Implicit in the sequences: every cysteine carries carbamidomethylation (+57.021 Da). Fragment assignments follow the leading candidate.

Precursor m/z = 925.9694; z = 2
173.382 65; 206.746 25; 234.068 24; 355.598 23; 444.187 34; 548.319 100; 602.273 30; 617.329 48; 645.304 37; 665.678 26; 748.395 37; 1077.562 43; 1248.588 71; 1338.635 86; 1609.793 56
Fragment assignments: y4 548.319; y6 748.395; y9 1077.562; y11 1338.635; y14 1609.793
Top candidate: LQSAINM(+15.99)SELAEPYIR [0.90]
PTMs: oxidation on M7
Monoisotopic mass: 1849.9244 Da
Error: -0.1 ppm
Share of listed intensity explained: 46%
Protein: Uridylate kinase (pyrH, A0A0D8FYI8)
Organism: Ferrimicrobium acidiphilum
Stretches of unproven order: L1-Q2, S3-I5, N6-M7, S8-L10, A11-E12, P13-R16

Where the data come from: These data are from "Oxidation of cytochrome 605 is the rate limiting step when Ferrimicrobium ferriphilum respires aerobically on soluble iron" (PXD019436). Sample source (organism): Ferrimicrobium acidiphilum DSM 19497. Sample details: strain: DSM 19497; material: cells. Proteins were proteolysed with trypsin. The mass spectrometer used was Orbitrap Fusion, with HCD as the fragmentation method.